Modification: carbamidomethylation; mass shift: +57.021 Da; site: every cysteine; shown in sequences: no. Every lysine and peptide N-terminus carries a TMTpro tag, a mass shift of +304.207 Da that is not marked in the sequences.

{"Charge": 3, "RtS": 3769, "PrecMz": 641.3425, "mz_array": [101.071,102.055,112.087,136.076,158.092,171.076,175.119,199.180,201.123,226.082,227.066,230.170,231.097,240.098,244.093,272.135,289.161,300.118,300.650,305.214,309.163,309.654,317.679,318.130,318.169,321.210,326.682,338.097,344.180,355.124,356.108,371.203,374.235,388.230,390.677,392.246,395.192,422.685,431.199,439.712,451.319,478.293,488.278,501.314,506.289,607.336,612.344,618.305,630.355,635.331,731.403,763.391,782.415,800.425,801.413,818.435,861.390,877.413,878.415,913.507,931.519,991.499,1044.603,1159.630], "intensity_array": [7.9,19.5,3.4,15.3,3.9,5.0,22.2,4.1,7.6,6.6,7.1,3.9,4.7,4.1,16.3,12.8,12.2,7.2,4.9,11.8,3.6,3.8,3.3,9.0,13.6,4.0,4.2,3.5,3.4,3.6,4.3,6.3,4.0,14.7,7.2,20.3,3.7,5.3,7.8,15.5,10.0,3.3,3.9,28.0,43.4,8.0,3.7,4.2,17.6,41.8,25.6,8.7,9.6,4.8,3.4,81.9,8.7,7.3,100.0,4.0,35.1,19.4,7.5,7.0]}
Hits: {"SNEQDLLSTEIVNR": "very high, 99%"}
Monoisotopic mass: 1921.0077 Da
Error: -1.1 ppm
Intensity explained: 80%
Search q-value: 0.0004
Measured neutral mass: 1921.006 Da
Residues the ladder does not order: none
Labelled peaks: y1 (175.119), y2 (289.161), y3 (388.230), y4 (501.314), y5 (630.355), y6 (731.403), y7 (818.435), y8 (931.519), y9 (1044.603), y10 (1159.630), b1 (392.246), b2 (506.289), b3 (635.331), b4 (763.391), b5 (878.415), b6 (991.499), y1-NH3 (158.092), y2-NH3 (272.135), y3-NH3 (371.203), y5-H2O (612.344), y7-H2O (800.425), y7-NH3 (801.413), y8-H2O (913.507), b2-H2O (488.278), b3-NH3 (618.305), b5-NH3 (861.390), a2 (478.293), a3 (607.336), internal-LS (201.123), internal-NE-H2O (226.082), internal-TE (231.097), internal-NE (244.093), internal-STE-H2O (300.118), internal-STE (318.130), internal-TEI (344.180), Imm-Q (101.071), Imm-E (102.055), Imm-R-NH3 (112.087), intact tag (305.214)

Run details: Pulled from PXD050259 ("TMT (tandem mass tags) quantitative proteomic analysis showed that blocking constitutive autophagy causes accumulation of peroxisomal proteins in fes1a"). The sample material stems from Arabidopsis thaliana. The study asks how autophagy contributes to acquired thermotolerance in Arabidopsis lacking the HSP70 co-chaperone FES1a. atg7 and atg7 fes1a seedlings were heat-acclimated, exposed to lethal heat stress and allowed to recover for 24 h, with unstressed seedlings as controls, in three biological replicates. Proteomes were compared by TMT quantitative proteomics. The protease here was trypsin. Note that the data were acquired on Q Exactive HF with HCD fragmentation.